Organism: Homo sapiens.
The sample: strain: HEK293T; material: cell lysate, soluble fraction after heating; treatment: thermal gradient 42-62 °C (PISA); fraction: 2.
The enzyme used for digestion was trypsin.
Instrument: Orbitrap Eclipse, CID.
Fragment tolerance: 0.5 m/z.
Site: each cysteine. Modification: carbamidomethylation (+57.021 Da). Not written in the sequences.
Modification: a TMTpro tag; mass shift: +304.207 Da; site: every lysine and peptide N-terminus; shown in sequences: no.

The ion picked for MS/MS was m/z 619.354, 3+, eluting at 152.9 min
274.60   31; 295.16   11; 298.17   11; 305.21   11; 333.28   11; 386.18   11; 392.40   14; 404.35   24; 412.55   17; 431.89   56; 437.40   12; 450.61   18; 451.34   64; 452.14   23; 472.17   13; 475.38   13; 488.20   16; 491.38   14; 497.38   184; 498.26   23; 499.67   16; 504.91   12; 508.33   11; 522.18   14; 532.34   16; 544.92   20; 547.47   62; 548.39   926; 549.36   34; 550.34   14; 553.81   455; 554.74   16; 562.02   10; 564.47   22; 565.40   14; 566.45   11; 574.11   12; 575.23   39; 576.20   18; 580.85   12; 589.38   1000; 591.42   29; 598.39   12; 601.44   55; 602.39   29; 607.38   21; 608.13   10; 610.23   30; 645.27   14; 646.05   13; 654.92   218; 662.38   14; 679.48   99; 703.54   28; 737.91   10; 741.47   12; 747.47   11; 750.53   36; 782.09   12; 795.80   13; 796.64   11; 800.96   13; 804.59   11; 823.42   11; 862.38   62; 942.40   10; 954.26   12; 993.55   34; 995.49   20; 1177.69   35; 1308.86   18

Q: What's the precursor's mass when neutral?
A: The expression (m/z − 1.00728) × 3 evaluates to 1855.040 Da.

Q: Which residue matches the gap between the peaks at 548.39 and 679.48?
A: Gap 131.09: methionine (M), residue mass 131.04.

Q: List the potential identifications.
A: TVIEDMLAMPK [confident]

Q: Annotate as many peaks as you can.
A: [(431.89, "b5^2"), (451.34, "y1"), (497.38, "b6^2"), (544.92, "b7-H2O^2"), (548.39, "y2"), (549.36, "y2 iso1"), (553.81, "b7^2"), (589.38, "b8^2"), (601.44, "b3-NH3"), (602.39, "b3-NH3 iso1"), (654.92, "b9^2"), (679.48, "y3"), (703.54, "b10^2"), (750.53, "y4"), (862.38, "b5"), (993.55, "b6"), (1177.69, "b8")]

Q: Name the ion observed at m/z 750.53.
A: The identity of the m/z 750.53 peak is y4: the last 4 residues (AMPK), charge 1+.

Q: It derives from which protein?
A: Growth arrest-specific protein 1 (GAS1, P54826), residues 205 to 215.